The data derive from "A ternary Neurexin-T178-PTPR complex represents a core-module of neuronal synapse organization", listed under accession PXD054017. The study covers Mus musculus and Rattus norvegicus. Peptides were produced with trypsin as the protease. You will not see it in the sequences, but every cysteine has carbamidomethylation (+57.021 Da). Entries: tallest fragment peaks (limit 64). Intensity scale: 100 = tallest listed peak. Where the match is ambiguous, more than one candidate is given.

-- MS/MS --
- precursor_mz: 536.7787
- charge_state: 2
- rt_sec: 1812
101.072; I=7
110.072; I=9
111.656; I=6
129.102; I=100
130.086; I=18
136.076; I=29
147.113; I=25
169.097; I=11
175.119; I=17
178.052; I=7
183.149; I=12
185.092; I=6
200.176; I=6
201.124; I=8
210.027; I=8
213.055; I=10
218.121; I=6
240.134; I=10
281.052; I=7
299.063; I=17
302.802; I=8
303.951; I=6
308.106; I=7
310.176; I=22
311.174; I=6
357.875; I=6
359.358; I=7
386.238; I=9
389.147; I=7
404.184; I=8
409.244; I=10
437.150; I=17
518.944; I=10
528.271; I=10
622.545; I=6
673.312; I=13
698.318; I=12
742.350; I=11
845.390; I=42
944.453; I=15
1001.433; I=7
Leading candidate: KVFCEVYK
Probability: 99%
Modified residues: only the fixed ones
Precursor mass error: +0.5 ppm
Bond coverage: 6 of 7
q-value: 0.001
Precursor neutral mass: 1071.543 Da
Residues whose order the peaks leave open: C4-E5
Peak assignments:
m/z 129.102: y1-H2O
m/z 130.086: y1-NH3
m/z 136.076: immonium Y
m/z 147.113: y1
m/z 200.176: a2
m/z 310.176: y2
m/z 389.147: internal CEV
m/z 409.244: y3
m/z 437.150: internal FCE
m/z 698.318: y5
m/z 845.390: y6
m/z 944.453: y7